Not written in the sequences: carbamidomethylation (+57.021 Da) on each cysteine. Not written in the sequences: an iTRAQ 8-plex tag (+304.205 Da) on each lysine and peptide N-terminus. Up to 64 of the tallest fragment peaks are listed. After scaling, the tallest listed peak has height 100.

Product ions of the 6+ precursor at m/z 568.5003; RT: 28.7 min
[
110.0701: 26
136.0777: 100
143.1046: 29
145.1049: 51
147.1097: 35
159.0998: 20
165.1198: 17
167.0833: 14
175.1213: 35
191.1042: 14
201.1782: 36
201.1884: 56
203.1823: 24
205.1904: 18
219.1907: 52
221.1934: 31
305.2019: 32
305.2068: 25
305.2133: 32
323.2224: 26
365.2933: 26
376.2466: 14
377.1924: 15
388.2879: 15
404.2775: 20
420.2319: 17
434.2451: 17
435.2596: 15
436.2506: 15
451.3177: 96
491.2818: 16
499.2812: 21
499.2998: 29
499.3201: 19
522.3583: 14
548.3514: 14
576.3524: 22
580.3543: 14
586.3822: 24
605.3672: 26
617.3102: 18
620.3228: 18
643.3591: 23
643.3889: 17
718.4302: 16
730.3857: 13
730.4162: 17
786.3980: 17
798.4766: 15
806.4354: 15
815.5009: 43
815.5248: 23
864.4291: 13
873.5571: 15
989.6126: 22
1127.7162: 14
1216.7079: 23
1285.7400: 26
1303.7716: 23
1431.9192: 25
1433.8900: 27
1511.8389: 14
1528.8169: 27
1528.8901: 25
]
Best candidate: KHDLNSPQILGYPSKPIGLFIR (prob. 90%)
Elemental formula: C137[13C]21H257N40[15N]3O39 | Calculated monoisotopic mass: 3405.0064 Da | Precursor mass error: -14.2 ppm | Explained intensity: 19% | Bond coverage: 6 of 21 | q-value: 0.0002 | Observed mass: 3404.958 Da | Stretches of unproven order: K1-D3, L4-S6, P7-Q8, I9-Y12, P13-K15, P16-I21
Peak labels: 136.0777 = immonium Y, 175.1213 = y1, 110.0701 = immonium H, 1431.9192 = y10, 1528.8901 = b8, 1303.7716 = b6, 815.5248 = y7, 989.6126 = b3, 643.3889 = b6-H2O++, 435.2596 = b6+++

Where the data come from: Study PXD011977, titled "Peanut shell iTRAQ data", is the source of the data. This one is from Arachis hypogaea. Sample conditions: run type: fraction series; material: shell; extract: high-pH reversed-phase peptide fraction; itraq channels: mixed treatment conditions. Proteins were cut into peptides with trypsin. The measurements were made on TripleTOF 5600.